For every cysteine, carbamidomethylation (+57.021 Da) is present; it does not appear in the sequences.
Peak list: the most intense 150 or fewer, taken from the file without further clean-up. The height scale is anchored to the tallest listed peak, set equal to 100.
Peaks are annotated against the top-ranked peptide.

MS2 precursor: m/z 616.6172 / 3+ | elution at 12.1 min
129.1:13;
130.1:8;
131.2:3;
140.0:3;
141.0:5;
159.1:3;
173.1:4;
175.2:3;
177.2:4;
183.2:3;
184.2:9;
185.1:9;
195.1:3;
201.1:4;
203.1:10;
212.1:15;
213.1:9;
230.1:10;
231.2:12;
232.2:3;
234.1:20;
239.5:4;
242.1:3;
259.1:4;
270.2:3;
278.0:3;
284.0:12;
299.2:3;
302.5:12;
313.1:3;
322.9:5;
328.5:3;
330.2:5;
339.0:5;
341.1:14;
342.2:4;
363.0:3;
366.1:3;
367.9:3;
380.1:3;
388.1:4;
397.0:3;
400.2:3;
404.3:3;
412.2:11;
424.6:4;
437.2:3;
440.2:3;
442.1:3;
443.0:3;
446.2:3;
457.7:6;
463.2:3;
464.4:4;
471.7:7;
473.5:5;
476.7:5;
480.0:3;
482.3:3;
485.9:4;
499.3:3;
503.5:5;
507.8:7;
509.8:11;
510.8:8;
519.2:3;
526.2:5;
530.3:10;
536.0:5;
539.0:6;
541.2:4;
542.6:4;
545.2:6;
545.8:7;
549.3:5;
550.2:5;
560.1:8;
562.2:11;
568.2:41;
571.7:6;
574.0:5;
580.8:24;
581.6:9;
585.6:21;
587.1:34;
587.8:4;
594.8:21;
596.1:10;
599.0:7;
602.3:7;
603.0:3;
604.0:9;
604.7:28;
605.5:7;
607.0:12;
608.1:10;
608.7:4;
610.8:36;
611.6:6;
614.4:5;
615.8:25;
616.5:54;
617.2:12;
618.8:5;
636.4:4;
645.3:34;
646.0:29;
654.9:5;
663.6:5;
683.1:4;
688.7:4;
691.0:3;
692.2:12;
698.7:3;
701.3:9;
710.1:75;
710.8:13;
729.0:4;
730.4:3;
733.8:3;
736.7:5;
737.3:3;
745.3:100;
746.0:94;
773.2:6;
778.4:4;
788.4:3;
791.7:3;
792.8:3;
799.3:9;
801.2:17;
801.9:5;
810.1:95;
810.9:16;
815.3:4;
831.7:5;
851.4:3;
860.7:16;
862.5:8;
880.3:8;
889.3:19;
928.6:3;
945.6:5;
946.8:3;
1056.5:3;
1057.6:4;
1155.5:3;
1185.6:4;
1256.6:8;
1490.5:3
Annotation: 129.1 b2 | 212.1 b3-18 | 230.1 b3 | 234.1 y2 | 341.1 b4-18 | 412.2 b5-18 | 509.8 y10^2 | 568.2 y17-18^3 or b18^3 | 580.8 y12^2 | 610.8 precursor-18^3 | 645.3 y13^2 | 710.1 y14^2 | 745.3 y15^2 | 810.1 y16^2 | 860.7 y17^2 | 862.5 y9 | 889.3 y18^2
Leading candidate: AGTEAEEAARGNSPSGESK (99%)
Modifications: none
Elemental formula: C72H118N24O33
Theoretical neutral mass: 1846.8293 Da
Precursor mass error: +0.2 ppm
Intensity explained: 36%
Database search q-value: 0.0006
Observed mass: 1846.830 Da

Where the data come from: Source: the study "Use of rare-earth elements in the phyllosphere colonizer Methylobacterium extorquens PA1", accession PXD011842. Sample: Methylorubrum extorquens PA1. Experimental condition: strain: PA1; material: bacterial cells. Enzyme: trypsin. Instrument: Orbitrap Fusion (fragmentation by HCD). Low-resolution MS/MS; allow 0.5 m/z on fragment masses.